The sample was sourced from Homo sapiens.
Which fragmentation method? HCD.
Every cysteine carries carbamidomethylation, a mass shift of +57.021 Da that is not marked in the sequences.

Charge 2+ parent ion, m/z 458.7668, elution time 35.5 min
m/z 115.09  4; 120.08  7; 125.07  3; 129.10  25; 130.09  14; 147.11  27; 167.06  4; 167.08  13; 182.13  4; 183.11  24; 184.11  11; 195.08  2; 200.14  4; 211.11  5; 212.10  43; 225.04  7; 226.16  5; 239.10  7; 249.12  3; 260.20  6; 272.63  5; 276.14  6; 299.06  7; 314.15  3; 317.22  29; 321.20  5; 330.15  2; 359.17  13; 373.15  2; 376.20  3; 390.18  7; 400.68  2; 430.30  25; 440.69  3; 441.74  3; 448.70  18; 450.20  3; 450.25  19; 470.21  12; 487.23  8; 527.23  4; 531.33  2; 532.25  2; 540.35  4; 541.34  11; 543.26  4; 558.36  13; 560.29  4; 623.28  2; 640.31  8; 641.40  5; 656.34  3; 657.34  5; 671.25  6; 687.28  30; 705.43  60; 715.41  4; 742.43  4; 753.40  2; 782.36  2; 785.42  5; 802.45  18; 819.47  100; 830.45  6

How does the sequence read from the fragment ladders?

From precursor m/z 458.7668 and charge 2+, the neutral mass comes to 915.519 Da.

Take water plus a proton (19.018) as the start and read the y series from the C-terminus:
y1 147.11: +128.09 = K
y2 260.20: +113.09 = L/I
y3 317.22: +57.02 = G
y4 430.30: +113.08 = L/I
y5 558.36: +128.06 = Q
y6 705.43: +147.07 = F
y7 819.47: +114.04 = N
From the final y ion to the full peptide (MH+): 97.06 = P

b series, read from the N-terminus, beginning at a proton (1.007):
b2 212.10: +211.09 = a gap that fits N + P (order open)
b3 359.17: +147.07 = F
b4 487.23: +128.06 = Q
b6 657.34: +170.11 = a gap that fits A + V, or G + L/I (order open)
(MH+ - H2O) less the final b ion: 241.18 = a gap that fits K + L/I (order open)

The peptide in the match is PNFQLGLK, at 915.518 Da by calculation. The ladders do not distinguish L from I.

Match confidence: 99%
Matched peaks: y7 (819.47), y6 (705.43), b2 (212.10), y3 (317.22), y1 (147.11), y1-H2O (129.10), y4 (430.30), precursor-NH3²⁺ (450.25), y7-NH3 (802.45), y1-NH3 (130.09), b3 (359.17), y5 (558.36), b4-NH3 (470.21), a2 (184.11), y5-NH3 (541.34), b4 (487.23), b6-NH3 (640.31), int(NFQ) (390.18), immonium F (120.08), int(FQ) (276.14), y2 (260.20), b6 (657.34), b2-NH3 (195.08), b7-NH3 (753.40)